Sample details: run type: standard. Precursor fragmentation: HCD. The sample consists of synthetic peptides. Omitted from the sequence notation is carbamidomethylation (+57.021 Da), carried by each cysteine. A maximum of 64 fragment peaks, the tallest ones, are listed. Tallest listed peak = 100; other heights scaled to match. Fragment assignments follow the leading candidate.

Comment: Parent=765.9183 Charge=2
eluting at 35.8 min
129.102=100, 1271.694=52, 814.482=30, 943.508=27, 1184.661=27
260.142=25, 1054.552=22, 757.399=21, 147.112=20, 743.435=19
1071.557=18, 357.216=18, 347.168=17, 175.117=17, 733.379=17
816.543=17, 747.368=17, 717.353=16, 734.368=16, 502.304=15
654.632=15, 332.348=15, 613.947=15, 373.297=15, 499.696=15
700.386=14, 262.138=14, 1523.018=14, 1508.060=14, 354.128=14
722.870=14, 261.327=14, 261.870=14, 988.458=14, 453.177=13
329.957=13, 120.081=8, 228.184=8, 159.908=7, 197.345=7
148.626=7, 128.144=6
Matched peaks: 147.112 (y1) | 502.304 (y4) | 743.435 (y6) | 814.482 (y7) | 943.508 (y8) | 1184.661 (y10) | 1271.694 (y11) | 700.386 (y12^2+) | 260.142 (b2) | 347.168 (b3) | 717.353 (b6) | 129.102 (y1-H2O) | 1054.552 (y9-NH3) | 757.399 (precursor-NH3^2+)
Matches: {"MKSLQEALQNQLK": "99%"}
Chemical formula: C65H115N19O21S
Monoisotopic mass: 1529.8236 Da
Precursor neutral mass: 1529.822 Da